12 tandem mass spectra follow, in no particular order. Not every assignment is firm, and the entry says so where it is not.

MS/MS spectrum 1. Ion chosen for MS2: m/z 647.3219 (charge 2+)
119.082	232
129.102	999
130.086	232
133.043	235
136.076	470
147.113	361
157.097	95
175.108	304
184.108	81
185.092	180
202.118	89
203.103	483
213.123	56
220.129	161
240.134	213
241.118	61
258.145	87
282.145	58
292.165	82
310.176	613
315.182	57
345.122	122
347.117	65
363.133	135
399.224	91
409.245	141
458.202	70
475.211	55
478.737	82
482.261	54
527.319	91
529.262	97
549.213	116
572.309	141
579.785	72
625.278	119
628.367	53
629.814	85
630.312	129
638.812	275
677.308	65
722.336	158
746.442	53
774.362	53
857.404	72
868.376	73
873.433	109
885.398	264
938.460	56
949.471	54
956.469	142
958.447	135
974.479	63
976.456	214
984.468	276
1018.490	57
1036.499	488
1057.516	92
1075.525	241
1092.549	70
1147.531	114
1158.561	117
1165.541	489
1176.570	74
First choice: KESYS(+27.99)VYVYK
How sure: 0.75
Competing matches: KES(+27.99)YSVYVYK, 0.10
The peaks do not settle the modification site.
Peak assignments (best match): 129.102 y1-H2O+ | 130.086 y1-NH3+ | 136.076 immonium Y | 147.113 y1+ | 240.134 b2-H2O+ | 241.118 b2-NH3+ | 258.145 b2+ | 292.165 y2-H2O+ | 310.176 y2+ | 409.245 y3+ | 572.309 y4+ | 638.812 precursor-NH3++ | 722.336 b6+ | 857.404 a7+ | 868.376 b7-NH3+ | 885.398 b7+ | 949.471 y7+ | 956.469 a8+ | 984.468 b8+ | 1018.490 y8-H2O+ | 1036.499 y8+ | 1147.531 b9+ | 1165.541 y9+

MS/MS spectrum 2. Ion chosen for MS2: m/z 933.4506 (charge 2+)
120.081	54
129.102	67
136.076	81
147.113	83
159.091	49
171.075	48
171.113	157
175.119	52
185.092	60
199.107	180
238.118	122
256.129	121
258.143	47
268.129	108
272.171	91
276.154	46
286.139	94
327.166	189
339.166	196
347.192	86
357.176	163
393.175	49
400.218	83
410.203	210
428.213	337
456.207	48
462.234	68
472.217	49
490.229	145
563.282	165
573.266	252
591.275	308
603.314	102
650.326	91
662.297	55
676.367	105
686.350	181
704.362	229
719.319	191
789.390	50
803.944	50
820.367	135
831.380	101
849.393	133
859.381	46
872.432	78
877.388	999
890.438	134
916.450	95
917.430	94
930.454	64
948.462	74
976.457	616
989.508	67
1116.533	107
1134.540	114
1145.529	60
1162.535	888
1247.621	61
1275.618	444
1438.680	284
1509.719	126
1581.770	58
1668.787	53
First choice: TPSAAYLWVGTGAS(+27.99)EAEK
How sure: 0.85
Precursor error: +1.3 ppm | Protein's organism: Homo sapiens | Order not fixed by the main ion series: T1-P2, A13-E15
Peak assignments: 129.102 y1-H2O+ | 136.076 immonium Y | 147.113 y1+ | 159.091 immonium W | 171.113 a2+ | 185.092 int PS | 199.107 b2+ | 238.118 int PSA-H2O | 256.129 int PSA | 258.143 a3+ | 268.129 b3-H2O+ | 276.154 y2+ | 286.139 b3+ | 327.166 int PSAA | 339.166 b4-H2O+ | 347.192 y3+ | 357.176 b4+ | 393.175 int SAAY | 400.218 a5+ | 410.203 b5-H2O+ | 428.213 b5+ | 490.229 int PSAAY | 563.282 a6+ | 573.266 b6-H2O+ | 591.275 b6+ | 603.314 int PSAAYL | 662.297 y6+ | 676.367 a7+ | 686.350 b7-H2O+ | 704.362 b7+ | 719.319 y7+ | 820.367 y8+ | 859.381 y9-H2O+ | 872.432 b8-H2O+ | 877.388 y9+ | 890.438 b8+ | 976.457 y10+ | 989.508 b9+ | 1162.535 y11+ | 1438.680 y13+ | 1509.719 y14+

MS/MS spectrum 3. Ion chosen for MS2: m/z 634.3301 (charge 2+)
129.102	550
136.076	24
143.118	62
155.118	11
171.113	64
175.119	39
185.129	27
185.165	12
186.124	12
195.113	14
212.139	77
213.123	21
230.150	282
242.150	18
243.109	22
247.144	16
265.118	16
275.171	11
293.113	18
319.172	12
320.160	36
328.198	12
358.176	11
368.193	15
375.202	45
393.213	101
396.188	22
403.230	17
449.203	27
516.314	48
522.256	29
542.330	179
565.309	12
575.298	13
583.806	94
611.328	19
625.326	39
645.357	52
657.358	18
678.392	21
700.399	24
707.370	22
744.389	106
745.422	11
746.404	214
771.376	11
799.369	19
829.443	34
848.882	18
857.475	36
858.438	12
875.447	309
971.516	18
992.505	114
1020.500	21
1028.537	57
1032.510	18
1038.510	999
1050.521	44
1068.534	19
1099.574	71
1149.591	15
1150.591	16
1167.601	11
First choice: TKYETELS(+27.99)LR
How sure: 0.90
Precursor error: +0.1 ppm | Order not fixed by the main ion series: S8-L9
Peak assignments: 136.076 immonium Y | 175.119 y1+ | 212.139 b2-H2O+ | 213.123 b2-NH3+ | 230.150 b2+ | 265.118 int YE-CO | 293.113 int YE | 375.202 b3-H2O+ | 393.213 b3+ | 403.230 y3+ | 516.314 y4+ | 522.256 b4+ | 575.298 y9-NH3++ | 583.806 y9++ | 625.326 precursor-H2O++ | 645.357 y5+ | 746.404 y6+ | 875.447 y7+ | 1020.500 y8-H2O+ | 1038.510 y8+

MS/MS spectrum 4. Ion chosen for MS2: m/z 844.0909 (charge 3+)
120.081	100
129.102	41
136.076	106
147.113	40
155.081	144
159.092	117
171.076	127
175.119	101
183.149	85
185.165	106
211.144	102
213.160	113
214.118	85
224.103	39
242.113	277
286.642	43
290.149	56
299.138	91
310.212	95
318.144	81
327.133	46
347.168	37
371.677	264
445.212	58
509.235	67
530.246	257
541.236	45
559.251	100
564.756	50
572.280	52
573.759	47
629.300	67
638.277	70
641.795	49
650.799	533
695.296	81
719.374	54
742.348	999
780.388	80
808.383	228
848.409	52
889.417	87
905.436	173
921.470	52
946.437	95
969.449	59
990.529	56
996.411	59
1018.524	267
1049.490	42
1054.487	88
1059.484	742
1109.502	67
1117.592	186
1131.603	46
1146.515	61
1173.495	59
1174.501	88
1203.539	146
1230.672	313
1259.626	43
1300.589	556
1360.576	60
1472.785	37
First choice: IVPLP(+15.99)GPP(+15.99)GAEGLPGSP(+15.99)GFP(+15.99)GPQGDR
How sure: 0.65
Peak assignments: 120.081 immonium F | 155.081 int GP | 171.076 int P(+15.99)G | 175.119 y1+ | 183.149 int PL-CO | 185.165 a2+ | 211.144 int PL | 213.160 b2+ | 242.113 int P(+15.99)GA | 286.642 y5++ | 290.149 y2+ | 310.212 b3+ | 318.144 int P(+15.99)GF | 347.168 y3+ | 371.677 y7++ | 445.212 y8++ | 509.235 int P(+15.99)GPP(+15.99)GA | 530.246 y10++ | 559.251 int PGSP(+15.99)GF | 564.756 y11-H2O++ | 572.280 y5+ | 573.759 y11++ | 629.300 y6+ | 641.795 y13-H2O++ | 650.799 y13++ | 742.348 y7+ | 889.417 y8+ | 946.437 y9+ | 969.449 y20++ | 1054.487 y22++ | 1059.484 y10+ | 1117.592 b12+ | 1146.515 y11+ | 1203.539 y12+ | 1230.672 b13+ | 1300.589 y13+

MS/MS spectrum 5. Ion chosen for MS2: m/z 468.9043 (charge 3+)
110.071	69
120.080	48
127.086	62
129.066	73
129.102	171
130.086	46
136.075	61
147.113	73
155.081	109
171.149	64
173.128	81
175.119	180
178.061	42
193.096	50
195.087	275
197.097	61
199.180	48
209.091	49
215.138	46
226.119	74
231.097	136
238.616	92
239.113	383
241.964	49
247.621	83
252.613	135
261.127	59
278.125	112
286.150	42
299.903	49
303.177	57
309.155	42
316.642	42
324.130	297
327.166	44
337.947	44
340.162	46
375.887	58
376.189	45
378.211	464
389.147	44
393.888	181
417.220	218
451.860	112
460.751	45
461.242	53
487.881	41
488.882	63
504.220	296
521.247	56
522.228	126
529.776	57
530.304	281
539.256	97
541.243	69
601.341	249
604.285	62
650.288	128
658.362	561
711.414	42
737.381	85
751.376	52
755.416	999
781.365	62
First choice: GHT(+27.99)PTQPGALNQR
How sure: 0.70
Competing matches: GHTPT(+27.99)QPGALNQR, 0.15
The peaks do not settle the modification site.
Protein's organism: Homo sapiens
Peak assignments (best match): 110.071 immonium H | 127.086 int PG-CO | 129.066 int GA | 155.081 int PG | 175.119 y1+ | 195.087 b2+ | 226.119 int QP | 252.613 b5-H2O++ | 286.150 y2-NH3+ | 303.177 y2+ | 309.155 int PTQ-H2O | 316.642 b6-H2O++ | 324.130 b3+ | 327.166 int PTQ | 378.211 y7++ | 417.220 y3+ | 504.220 b5-H2O+ | 522.228 b5+ | 530.304 y4+ | 601.341 y5+ | 650.288 b6+ | 658.362 y6+ | 755.416 y7+

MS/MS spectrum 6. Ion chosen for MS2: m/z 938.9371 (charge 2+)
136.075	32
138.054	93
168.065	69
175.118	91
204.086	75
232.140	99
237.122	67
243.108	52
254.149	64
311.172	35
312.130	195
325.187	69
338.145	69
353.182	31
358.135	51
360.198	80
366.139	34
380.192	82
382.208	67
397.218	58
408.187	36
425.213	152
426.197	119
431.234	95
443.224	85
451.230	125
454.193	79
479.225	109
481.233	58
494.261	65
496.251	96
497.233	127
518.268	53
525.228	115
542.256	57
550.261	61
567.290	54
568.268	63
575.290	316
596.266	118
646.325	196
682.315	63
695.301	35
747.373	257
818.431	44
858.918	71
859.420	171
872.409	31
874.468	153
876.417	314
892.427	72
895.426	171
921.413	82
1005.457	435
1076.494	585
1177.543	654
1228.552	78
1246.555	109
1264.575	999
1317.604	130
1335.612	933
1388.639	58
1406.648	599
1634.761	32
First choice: AGNS(+27.99)LAASTAEETAGSAQGR
How sure: 0.80
Peak assignments: 175.118 y1+ | 232.140 y2+ | 243.108 b3+ | 358.135 b4+ | 360.198 y3+ | 431.234 y4+ | 454.193 b5-NH3+ | 518.268 y5+ | 525.228 b6-NH3+ | 542.256 b6+ | 575.290 y6+ | 596.266 b7-NH3+ | 646.325 y7+ | 682.315 b8-H2O+ | 747.373 y8+ | 872.409 b10+ | 876.417 y9+ | 1005.457 y10+ | 1076.494 y11+ | 1177.543 y12+ | 1246.555 y13-H2O+ | 1264.575 y13+ | 1317.604 y14-H2O+ | 1335.612 y14+ | 1388.639 y15-H2O+ | 1406.648 y15+ | 1634.761 y17+

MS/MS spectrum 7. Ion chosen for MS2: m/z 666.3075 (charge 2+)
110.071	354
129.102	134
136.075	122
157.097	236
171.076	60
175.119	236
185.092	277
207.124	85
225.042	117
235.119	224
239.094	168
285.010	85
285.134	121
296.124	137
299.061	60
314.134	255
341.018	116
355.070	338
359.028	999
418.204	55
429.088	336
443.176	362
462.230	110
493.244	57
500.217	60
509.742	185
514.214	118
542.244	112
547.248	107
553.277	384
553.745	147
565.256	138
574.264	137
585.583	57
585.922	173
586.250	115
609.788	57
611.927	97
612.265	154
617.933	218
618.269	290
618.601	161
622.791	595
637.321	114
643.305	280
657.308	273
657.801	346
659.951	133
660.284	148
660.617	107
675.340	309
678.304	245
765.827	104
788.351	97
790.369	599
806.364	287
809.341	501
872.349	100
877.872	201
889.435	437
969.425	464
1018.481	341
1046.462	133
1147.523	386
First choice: SPEEVDKES(+27.99)QR
How sure: 0.85
Precursor error: +0.3 ppm | Protein's organism: Homo sapiens | Order not fixed by the main ion series: S9-Q10
Peak assignments: 157.097 a2+ | 175.119 y1+ | 185.092 b2+ | 296.124 b3-H2O+ | 314.134 b3+ | 418.204 y3+ | 443.176 b4+ | 509.742 y8++ | 542.244 b5+ | 547.248 y4+ | 565.256 y9-H2O++ | 574.264 y9++ | 622.791 y10++ | 675.340 y5+ | 790.369 y6+ | 889.435 y7+ | 1018.481 y8+ | 1147.523 y9+

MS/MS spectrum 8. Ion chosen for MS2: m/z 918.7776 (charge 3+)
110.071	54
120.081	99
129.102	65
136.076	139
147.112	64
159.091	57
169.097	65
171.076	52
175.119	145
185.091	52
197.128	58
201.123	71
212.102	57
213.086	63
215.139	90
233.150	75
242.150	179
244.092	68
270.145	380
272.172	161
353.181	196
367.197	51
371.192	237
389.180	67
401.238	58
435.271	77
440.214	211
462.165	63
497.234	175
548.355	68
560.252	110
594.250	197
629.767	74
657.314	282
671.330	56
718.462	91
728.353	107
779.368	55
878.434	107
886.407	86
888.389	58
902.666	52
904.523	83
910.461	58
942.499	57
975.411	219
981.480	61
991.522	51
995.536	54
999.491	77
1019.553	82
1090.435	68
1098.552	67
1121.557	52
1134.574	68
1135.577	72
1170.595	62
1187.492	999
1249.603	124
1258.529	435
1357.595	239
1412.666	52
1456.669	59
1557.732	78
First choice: (+27.99)-QITSGPSAIGGSITVVAPDSC(+57.02)APC(+57.02)QPR
How sure: 0.85
Competing matches: QIT(+27.99)SGPSAIGGSITVVAPDSC(+57.02)APC(+57.02)QPR, 0.05
The peaks do not settle the modification site.
Precursor error: -0.1 ppm | Protein's organism: Homo sapiens | Order not fixed by the main ion series: Q1-I2, S4-I13, P23-Q25
Peak assignments (best match): 169.097 int AP | 175.119 y1+ | 185.091 int PS | 197.128 int IT-H2O | 201.123 int SI | 213.086 int PD | 215.139 int IT | 242.150 a2+ | 270.145 b2+ | 272.172 y2+ | 353.181 b3-H2O+ | 371.192 b3+ | 401.238 int SITV | 440.214 b4-H2O+ | 497.234 b5-H2O+ | 594.250 y10++ | 629.767 y11++ | 657.314 y5+ | 728.353 y6+ | 779.368 y14++ | 888.389 y7+ | 975.411 y8+ | 1090.435 y9+ | 1187.492 y10+ | 1258.529 y11+ | 1357.595 y12+ | 1456.669 y13+

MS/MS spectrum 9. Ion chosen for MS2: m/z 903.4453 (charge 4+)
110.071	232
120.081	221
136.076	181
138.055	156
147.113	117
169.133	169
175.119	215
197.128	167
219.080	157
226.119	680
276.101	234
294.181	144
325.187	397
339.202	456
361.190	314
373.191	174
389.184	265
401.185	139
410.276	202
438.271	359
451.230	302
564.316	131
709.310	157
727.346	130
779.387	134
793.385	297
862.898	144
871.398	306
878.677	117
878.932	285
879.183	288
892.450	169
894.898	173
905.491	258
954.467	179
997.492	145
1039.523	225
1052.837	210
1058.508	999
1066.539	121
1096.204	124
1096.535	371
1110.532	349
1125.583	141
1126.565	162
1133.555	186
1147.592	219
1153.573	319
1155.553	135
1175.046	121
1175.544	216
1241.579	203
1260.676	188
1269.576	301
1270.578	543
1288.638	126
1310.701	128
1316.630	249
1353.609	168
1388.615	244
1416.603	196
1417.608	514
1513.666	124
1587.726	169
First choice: VPQIPFGSSVHIEPYTELYHYSTSVITS(+27.99)SSTR
How sure: 0.10
Competing matches: VPQIPFGSSVHIEPYTELYHYSTSVITSSS(+27.99)TR, 0.10; VPQIPFGSSVHIEPYTELYHYSTSVITSS(+27.99)STR, 0.10; VPQIPFGSSVHIEPYTELYHYSTSVIT(+27.99)SSSTR, 0.05
The peaks do not settle the modification site.
Peak assignments (best match): 110.071 immonium H | 120.081 immonium F | 136.076 immonium Y | 169.133 a2+ | 175.119 y1+ | 197.128 b2+ | 325.187 b3+ | 339.202 int PQI | 389.184 int PFGS | 410.276 a4+ | 438.271 b4+ | 727.346 y13++ | 779.387 y7+ | 878.677 y31++++ | 878.932 y31++++ iso1 | 879.183 y31++++ iso2 | 1058.508 y28+++ | 1066.539 y10+ | 1096.204 y29+++ | 1096.535 y29+++ iso1 | 1110.532 y19++ | 1153.573 y11+ | 1175.046 y20++ | 1175.544 y20++ iso1 | 1316.630 y12+

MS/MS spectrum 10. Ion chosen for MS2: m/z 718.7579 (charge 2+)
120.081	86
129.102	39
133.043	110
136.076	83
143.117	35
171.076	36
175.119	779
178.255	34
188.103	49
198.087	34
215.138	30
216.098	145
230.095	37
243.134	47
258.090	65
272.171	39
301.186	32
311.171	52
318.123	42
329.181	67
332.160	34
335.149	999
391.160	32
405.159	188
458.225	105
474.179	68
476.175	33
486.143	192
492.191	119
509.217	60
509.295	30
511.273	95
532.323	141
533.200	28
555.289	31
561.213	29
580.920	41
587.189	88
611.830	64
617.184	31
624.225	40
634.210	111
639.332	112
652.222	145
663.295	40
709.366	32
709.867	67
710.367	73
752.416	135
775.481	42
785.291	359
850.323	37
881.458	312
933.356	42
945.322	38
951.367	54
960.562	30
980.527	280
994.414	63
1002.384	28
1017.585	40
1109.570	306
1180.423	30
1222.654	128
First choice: C(+57.02)PFSC(+57.02)PTTC(+47.98)C(+57.02)R
How sure: 0.90
Precursor error: +1.6 ppm | Protein's organism: Homo sapiens | Order not fixed by the main ion series: C1-P2, P6-T7
Peak assignments: 120.081 immonium F | 133.043 a1+ | 175.119 y1+ | 230.095 a2+ | 258.090 b2+ | 318.123 y2-NH3+ | 332.160 int PFS | 335.149 y2+ | 405.159 b3+ | 474.179 b4-H2O+ | 486.143 y3+ | 492.191 b4+ | 587.189 y4+ | 624.225 a5+ | 634.210 b5-H2O+ | 652.222 b5+ | 785.291 y6+ | 850.323 b7+ | 933.356 b8-H2O+ | 945.322 y7+ | 951.367 b8+

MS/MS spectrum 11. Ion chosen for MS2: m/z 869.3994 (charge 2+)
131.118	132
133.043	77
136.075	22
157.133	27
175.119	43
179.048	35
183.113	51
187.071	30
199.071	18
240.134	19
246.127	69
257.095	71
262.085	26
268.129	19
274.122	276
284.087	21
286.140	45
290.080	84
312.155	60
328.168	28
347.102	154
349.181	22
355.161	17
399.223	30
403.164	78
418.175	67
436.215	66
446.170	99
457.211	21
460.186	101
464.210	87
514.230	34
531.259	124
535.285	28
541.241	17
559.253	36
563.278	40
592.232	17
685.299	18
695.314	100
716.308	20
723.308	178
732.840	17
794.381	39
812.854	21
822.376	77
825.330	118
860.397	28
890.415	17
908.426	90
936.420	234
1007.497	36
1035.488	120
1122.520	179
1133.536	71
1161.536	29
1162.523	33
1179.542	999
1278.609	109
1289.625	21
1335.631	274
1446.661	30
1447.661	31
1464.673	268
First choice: LC(+57.02)EGVGSVNVC(+57.02)VS(+27.99)SSR
How sure: 0.75
Competing matches: LC(+57.02)EGVGSVNVC(+57.02)VSS(+27.99)SR, 0.05; LC(+57.02)EGVGSVNVC(+57.02)VSSS(+27.99)R, 0.05
The peaks do not settle the modification site.
Peak assignments (best match): 133.043 immonium C(cam) | 175.119 y1+ | 187.071 int EG | 246.127 a2+ | 262.085 int C(+57.02)E-CO | 268.129 int EGV-H2O | 274.122 b2+ | 286.140 int EGV | 290.080 int C(+57.02)E | 347.102 int C(+57.02)EG | 349.181 y3+ | 403.164 b3+ | 446.170 int C(+57.02)EGV | 460.186 b4+ | 464.210 y4+ | 531.259 a5+ | 541.241 b5-H2O+ | 559.253 b5+ | 563.278 y5+ | 685.299 b7-H2O+ | 723.308 y6+ | 732.840 y14++ | 812.854 y15++ | 822.376 y7+ | 860.397 precursor-H2O++ | 936.420 y8+ | 1035.488 y9+ | 1122.520 y10+ | 1161.536 y11-H2O+ | 1162.523 y11-NH3+ | 1179.542 y11+ | 1278.609 y12+ | 1335.631 y13+ | 1446.661 y14-H2O+ | 1447.661 y14-H2O+ iso1 | 1464.673 y14+

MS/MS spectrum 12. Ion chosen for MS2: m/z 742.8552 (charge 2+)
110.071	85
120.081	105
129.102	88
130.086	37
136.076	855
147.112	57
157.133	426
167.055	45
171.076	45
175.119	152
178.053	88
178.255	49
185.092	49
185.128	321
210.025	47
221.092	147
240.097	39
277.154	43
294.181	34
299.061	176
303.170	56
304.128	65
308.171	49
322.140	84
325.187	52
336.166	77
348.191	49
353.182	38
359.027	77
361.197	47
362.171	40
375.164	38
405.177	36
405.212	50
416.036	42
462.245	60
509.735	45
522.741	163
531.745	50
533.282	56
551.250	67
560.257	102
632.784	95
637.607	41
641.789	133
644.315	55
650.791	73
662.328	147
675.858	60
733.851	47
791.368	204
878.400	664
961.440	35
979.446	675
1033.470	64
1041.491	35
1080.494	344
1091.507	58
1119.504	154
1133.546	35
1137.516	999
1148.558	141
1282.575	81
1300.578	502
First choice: ALYGTTSET(+27.99)ATWR
How sure: 0.90
Precursor error: +1.0 ppm | Protein's organism: Homo sapiens | Order not fixed by the main ion series: A1-L2
Peak assignments: 136.076 immonium Y | 157.133 a2+ | 175.119 y1+ | 185.128 b2+ | 221.092 int YG | 277.154 int LY | 304.128 int YGT-H2O | 322.140 int YGT | 348.191 b3+ | 361.197 y2+ | 405.212 b4+ | 462.245 y3+ | 531.745 y9-H2O++ | 533.282 y4+ | 560.257 y10-H2O++ | 641.789 y11-H2O++ | 644.315 y5-H2O+ | 650.791 y11++ | 662.328 y5+ | 733.851 precursor-H2O++ | 791.368 y6+ | 878.400 y7+ | 961.440 y8-H2O+ | 979.446 y8+ | 1080.494 y9+ | 1119.504 y10-H2O+ | 1137.516 y10+ | 1282.575 y11-H2O+ | 1300.578 y11+

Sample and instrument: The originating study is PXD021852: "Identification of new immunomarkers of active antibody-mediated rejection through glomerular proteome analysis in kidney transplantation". Sample species: Homo sapiens. Proteins were proteolysed with trypsin. The mass spectrometer was Orbitrap Fusion Lumos.